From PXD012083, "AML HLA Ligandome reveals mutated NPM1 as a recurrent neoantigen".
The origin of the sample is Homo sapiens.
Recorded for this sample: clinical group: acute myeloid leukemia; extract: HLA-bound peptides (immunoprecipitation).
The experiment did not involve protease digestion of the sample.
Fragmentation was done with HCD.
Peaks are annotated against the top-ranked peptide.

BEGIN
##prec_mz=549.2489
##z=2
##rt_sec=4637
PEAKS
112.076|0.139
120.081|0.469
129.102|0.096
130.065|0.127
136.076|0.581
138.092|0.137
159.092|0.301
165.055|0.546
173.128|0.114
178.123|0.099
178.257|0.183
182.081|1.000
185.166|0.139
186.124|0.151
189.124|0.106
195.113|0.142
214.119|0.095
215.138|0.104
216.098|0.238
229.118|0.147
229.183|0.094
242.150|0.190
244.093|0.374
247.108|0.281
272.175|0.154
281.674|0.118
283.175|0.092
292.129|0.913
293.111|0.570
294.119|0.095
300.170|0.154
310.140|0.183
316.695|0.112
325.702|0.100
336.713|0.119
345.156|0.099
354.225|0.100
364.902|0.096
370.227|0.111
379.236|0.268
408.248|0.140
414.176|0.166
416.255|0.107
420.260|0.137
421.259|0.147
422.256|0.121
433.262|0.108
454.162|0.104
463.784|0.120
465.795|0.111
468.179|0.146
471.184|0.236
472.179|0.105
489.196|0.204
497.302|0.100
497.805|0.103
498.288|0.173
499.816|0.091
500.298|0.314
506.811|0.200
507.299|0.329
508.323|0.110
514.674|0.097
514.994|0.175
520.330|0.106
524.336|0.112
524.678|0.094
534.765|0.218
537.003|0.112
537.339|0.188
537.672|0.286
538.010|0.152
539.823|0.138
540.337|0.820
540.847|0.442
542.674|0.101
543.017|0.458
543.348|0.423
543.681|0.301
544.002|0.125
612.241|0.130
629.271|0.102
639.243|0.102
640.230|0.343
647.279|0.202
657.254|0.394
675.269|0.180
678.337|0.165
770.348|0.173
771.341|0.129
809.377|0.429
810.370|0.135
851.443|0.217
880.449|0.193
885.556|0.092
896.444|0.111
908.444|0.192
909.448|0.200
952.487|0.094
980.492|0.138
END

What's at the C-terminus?
Tyrosine, symbol Y.

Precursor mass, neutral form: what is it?
1096.483 Da, from (m/z − 1.00728) × 2.

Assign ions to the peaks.
ion	m/z
y1	182.081
y2	310.140
b2	244.093
b5	489.196
b6	675.269
y2-H2O	292.129
y2-NH3	293.111
b5-H2O	471.184
b7-H2O	770.348
a2	216.098
a6	647.279
internal-GTW	345.156
imm Y	136.076
imm W	159.092

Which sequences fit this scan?
* NESGTWIQY (confidence 0.99)

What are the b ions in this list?
b2, b5 and b6.

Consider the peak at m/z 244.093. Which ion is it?
At m/z 244.093 the ion is b2, which denotes the first 2 residues (NE), charge 1+.

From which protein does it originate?
Zinc finger CCCH-type antiviral protein 1 (ZC3HAV1, Q7Z2W4), residues 613 to 621.

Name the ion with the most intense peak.
m/z 182.081 is due to y1, that is, the last residue (Y), charge 1+.